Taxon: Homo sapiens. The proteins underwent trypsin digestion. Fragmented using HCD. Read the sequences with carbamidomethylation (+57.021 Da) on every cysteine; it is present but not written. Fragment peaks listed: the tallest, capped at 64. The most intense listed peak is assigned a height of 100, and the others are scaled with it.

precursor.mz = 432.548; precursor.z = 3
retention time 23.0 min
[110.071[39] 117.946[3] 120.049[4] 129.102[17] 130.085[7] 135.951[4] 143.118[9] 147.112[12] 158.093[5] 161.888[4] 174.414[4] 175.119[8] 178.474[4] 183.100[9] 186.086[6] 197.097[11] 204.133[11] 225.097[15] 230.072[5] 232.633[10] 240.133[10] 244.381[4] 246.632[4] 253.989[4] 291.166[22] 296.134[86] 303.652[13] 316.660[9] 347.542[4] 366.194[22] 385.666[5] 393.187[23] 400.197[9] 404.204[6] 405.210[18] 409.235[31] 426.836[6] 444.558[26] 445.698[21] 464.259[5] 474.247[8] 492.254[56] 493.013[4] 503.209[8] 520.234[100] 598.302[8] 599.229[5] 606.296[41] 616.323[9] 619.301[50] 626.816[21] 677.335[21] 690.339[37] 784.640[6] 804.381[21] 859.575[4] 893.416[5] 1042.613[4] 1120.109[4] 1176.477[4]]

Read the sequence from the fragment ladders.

The neutral mass is 1294.622 Da for the 3+ precursor at m/z 432.548.

y fragments, read from the C-terminus, starting with one water and one proton (19.018):
y1 147.112: +128.094 = K
y2 204.133: +57.021 = G
y3 291.166: +87.033 = S
y4 405.210: +114.044 = N
y5 520.234: +115.024 = D
y6 619.301: +99.067 = V
y7 690.339: +71.038 = A
y8 804.381: +114.042 = N
Step from the final y ion to the whole peptide (MH+): 491.25 = a stretch that the mass alone does not identify

b series (read from the N-terminus; start 1.007, a proton):
b2 225.097: +224.090 = a gap that could be H + S
b3 296.134: +71.037 = A
b4 393.187: +97.053 = P
b5 492.254: +99.067 = V
b6 606.296: +114.042 = N
b7 677.335: +71.039 = A

Putting the steps together: [224.090 Da]APVNAVDNSGK. This is not a full sequence.

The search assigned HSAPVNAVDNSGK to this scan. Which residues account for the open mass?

224.090 Da is HS, whose residues add up to 224.091.
The whole peptide comes to 1294.627 Da, against 1294.622 measured.

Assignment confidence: firm, 99%
Annotated peaks: 110.071 [immonium H] | 129.102 [y1-H2O] | 130.085 [y1-NH3] | 147.112 [y1] | 158.093 [internal NA-CO] | 186.086 [internal NA] | 197.097 [b4²⁺] | 204.133 [y2] | 225.097 [b2] | 246.632 [b5²⁺] | 291.166 [y3] | 296.134 [b3] | 303.652 [b6²⁺] | 393.187 [b4] | 405.210 [y4] | 464.259 [a5] | 474.247 [b5-H2O] | 492.254 [b5] | 503.209 [y5-NH3] | 520.234 [y5] | 606.296 [b6] | 619.301 [y6] | 677.335 [b7] | 690.339 [y7] | 804.381 [y8]